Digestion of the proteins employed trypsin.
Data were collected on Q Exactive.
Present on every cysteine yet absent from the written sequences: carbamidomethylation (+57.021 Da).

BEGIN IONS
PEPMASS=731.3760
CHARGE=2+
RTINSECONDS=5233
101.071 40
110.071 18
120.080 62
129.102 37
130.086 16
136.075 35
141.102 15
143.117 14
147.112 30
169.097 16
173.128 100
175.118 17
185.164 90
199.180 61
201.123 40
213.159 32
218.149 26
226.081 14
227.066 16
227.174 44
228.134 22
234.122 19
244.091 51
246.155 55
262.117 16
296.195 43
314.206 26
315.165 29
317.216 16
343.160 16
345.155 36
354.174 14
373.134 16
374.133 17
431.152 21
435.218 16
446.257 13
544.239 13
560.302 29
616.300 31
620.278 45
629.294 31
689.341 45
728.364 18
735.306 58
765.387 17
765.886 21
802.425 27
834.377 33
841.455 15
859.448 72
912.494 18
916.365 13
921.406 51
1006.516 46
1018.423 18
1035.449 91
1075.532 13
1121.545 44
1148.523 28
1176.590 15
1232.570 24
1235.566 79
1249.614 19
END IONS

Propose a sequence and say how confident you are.
LVQDFGLENEVAK
P(correct): 90%

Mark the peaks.
147.112 y1
218.149 y2
317.216 y3
446.257 y4
560.302 y5
689.341 y6
802.425 y7
859.448 y8
1006.516 y9
1121.545 y10
1249.614 y11
213.159 b2
129.102 y1-H2O
130.086 y1-NH3
201.123 y2-NH3
1232.570 y11-NH3
616.300 y11-H2O^2+
185.164 a2
343.160 VQD internal
373.134 ENE internal
101.071 Q immonium
120.080 F immonium

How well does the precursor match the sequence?
The error is -9.3 ppm relative to the theoretical m/z of 731.3828.

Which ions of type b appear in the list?
b2.

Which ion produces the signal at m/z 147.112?
Peak m/z 147.112 -> y1: the last residue (K), charge 1+.